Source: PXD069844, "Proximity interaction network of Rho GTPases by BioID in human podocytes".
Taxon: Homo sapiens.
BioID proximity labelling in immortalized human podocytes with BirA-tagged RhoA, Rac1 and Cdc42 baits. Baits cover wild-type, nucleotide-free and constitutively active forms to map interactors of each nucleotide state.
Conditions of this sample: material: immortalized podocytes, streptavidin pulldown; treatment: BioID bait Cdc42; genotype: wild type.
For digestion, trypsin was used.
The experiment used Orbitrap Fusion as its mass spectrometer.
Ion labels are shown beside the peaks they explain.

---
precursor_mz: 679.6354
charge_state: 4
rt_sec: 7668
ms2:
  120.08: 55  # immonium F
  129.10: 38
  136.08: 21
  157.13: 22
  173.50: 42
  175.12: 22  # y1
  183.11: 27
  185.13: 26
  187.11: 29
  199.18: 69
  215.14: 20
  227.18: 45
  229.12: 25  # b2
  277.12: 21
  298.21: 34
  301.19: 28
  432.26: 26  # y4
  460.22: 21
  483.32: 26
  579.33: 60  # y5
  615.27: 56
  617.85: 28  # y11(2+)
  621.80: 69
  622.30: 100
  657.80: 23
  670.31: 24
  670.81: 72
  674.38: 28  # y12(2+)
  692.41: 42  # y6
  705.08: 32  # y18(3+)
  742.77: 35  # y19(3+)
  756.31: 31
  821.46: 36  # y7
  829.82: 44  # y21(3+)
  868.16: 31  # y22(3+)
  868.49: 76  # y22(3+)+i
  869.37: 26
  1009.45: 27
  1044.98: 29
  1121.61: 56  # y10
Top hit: LDNFINRPVK[Carboxymethyl]LIIGDKEIFGISR
Certainty: 65%
Alternative assignments: none
Observed mass: 2714.512 Da